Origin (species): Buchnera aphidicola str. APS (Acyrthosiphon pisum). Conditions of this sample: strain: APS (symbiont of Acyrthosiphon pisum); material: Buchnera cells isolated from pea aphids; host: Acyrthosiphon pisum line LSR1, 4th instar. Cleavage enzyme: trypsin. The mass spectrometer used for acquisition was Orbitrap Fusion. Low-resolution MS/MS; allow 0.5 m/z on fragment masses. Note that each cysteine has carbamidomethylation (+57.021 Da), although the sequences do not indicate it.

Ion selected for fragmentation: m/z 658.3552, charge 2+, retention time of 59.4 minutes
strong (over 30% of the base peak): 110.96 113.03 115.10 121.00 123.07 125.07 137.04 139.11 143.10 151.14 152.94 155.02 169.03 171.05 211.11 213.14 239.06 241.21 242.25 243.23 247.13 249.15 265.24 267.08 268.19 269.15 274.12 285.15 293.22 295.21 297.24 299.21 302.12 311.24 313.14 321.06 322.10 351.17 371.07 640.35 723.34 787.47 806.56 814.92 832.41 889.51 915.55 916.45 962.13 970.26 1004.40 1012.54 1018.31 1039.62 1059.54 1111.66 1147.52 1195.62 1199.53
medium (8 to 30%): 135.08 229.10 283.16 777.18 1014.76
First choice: DWVQAIESVIR, 90%
PTMs: none
Calculated mass: 1314.6932 Da
Matched intensity: 11%
Cleavages seen: 3 of 10
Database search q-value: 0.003
Observed mass: 1314.696 Da
Explained peaks: 274.12 (a2), 302.12 (b2), 787.47 (y7), 915.55 (y8), 916.45 (y8 13C), 1014.76 (y9)